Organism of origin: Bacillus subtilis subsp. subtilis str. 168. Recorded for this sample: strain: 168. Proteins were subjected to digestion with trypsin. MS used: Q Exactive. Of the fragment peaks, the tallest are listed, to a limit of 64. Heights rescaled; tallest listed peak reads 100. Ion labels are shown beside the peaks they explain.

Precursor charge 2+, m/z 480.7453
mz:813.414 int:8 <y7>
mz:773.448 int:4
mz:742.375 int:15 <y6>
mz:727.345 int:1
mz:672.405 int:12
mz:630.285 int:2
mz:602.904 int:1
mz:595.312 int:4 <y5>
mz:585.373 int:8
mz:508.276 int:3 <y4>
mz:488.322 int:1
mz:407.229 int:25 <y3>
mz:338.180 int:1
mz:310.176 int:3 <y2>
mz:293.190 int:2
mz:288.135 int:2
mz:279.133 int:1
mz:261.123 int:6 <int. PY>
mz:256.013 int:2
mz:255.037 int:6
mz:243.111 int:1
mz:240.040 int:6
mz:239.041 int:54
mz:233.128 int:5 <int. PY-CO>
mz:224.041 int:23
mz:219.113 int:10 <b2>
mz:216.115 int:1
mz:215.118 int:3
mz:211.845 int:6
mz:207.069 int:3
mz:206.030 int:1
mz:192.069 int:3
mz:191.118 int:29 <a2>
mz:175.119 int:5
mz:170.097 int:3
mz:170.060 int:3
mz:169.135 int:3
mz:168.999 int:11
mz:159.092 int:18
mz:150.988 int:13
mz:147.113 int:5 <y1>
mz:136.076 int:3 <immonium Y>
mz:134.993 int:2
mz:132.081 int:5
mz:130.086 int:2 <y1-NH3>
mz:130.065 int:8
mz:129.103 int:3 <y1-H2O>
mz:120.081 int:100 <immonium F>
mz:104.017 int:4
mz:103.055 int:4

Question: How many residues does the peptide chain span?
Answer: 8 residues.

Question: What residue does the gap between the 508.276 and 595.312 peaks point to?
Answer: Gap: 87.036 | Match: serine (S) | Residue mass: 87.032

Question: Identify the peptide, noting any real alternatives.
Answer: FAFSTPYK
Confidence: confident, 99%

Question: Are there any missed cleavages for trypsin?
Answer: No site was missed.

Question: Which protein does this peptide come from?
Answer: Probable ABC transporter extracellular-binding protein YckB (yckB, P42400), residues 125 to 132.